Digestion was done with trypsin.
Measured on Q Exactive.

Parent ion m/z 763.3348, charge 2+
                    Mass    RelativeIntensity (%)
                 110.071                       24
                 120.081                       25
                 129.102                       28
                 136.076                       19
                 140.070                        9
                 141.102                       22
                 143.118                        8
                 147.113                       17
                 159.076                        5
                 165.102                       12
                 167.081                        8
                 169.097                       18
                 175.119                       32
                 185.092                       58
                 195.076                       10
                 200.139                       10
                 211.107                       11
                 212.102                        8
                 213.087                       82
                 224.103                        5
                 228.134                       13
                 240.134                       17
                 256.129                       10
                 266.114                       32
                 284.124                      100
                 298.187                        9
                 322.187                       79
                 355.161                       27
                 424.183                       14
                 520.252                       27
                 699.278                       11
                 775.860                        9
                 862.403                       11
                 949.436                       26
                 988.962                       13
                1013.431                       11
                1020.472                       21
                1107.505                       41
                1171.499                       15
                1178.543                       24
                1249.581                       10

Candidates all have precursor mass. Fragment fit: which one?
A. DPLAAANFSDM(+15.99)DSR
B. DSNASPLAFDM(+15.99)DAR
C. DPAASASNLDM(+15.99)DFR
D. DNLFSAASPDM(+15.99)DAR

DPAASASNLDM(+15.99)DFR, option C.

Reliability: secure, 99%
Peaks accounted for: immonium F 120.081, int(PA-CO) 141.102, int(AS) 159.076, int(PA) 169.097, y1 175.119, a2 185.092, b2-H2O 195.076, int(NL-CO) 200.139, b2 213.087, int(NL) 228.134, int(PAA) 240.134, a3 256.129, b3-H2O 266.114, b3 284.124, y2 322.187, b4 355.161, b5-H2O 424.183, y4-CH4SO 520.252, y5 699.278, y7-CH4SO 862.403, y8-CH4SO 949.436, y8 1013.431, y9-CH4SO 1020.472, y10-CH4SO 1107.505, y10 1171.499, y11-CH4SO 1178.543, y12-CH4SO 1249.581